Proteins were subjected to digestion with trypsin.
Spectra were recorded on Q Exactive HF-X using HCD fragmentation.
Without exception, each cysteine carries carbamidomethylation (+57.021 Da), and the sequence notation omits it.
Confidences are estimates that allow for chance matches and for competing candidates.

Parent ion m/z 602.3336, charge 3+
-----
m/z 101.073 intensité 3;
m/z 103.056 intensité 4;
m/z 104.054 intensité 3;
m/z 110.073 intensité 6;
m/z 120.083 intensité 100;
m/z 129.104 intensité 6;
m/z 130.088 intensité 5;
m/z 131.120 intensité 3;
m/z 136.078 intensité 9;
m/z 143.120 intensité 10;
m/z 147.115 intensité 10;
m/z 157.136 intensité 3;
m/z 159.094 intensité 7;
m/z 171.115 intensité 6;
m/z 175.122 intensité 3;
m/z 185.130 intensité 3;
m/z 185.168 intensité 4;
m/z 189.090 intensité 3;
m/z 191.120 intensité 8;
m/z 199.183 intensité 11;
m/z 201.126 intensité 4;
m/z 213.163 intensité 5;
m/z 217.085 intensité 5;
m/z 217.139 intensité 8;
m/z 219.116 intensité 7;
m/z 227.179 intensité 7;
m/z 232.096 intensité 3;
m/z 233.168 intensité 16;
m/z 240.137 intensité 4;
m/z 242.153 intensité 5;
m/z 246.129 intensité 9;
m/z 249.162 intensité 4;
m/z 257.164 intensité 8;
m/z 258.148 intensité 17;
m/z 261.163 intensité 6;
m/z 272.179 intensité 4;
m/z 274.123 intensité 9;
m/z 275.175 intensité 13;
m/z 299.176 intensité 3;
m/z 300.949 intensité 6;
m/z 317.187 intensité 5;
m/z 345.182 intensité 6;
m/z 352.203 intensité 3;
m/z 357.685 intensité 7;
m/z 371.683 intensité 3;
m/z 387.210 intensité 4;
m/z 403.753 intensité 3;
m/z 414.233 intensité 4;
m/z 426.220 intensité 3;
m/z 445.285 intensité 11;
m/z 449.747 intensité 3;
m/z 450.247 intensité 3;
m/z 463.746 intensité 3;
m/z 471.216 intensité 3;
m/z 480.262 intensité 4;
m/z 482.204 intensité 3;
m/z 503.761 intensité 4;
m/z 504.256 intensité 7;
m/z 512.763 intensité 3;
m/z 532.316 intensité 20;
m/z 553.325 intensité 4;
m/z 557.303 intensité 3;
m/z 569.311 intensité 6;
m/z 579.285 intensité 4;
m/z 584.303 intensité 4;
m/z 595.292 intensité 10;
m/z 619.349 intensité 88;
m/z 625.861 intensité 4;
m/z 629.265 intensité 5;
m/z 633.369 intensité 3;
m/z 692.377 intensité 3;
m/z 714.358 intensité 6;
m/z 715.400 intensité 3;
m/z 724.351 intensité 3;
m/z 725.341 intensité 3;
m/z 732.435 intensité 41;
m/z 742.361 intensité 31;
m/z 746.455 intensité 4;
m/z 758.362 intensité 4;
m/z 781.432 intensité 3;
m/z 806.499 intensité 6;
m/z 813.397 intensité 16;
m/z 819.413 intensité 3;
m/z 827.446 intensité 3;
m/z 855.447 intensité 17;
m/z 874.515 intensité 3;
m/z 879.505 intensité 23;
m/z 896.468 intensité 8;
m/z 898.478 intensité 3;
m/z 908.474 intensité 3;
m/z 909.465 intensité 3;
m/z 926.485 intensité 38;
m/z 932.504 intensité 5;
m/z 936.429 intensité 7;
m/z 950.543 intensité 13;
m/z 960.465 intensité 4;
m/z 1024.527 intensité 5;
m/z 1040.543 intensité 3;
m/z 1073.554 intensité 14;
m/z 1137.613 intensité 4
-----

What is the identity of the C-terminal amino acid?
Lysine (K)

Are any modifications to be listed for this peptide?
No, none to report.

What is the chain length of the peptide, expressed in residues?
The peptide has 16 residues.

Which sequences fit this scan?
{"ITHQDFLAFLSSGIQK": "99%"}

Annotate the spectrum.
mz,ion
101.073,immonium Q
110.073,immonium H
120.083,immonium F
129.104,y1-H2O
130.088,y1-NH3
143.120,int. GI-CO
147.115,y1
157.136,int. LA-CO
171.115,int. GI
185.130,int. LA
191.120,int. AF-CO
201.126,int. LS
219.116,int. AF
232.096,int. SSG
233.168,int. FL-CO
242.153,int. IQ
257.164,y2-H2O
258.148,y2-NH3
261.163,int. FL
275.175,y2
299.176,int. GIQ
345.182,int. LSSG
352.203,b3
371.683,b6^2
445.285,y4
463.746,b8^2
480.262,b4
482.204,int. THQD
504.256,int. QDFL
532.316,y5
595.292,b5
619.349,y6
724.351,b6-H2O
725.341,b6-NH3
732.435,y7
742.361,b6
855.447,b7
879.505,y8
908.474,b8-H2O
909.465,b8-NH3
926.485,b8
950.543,y9
1073.554,b9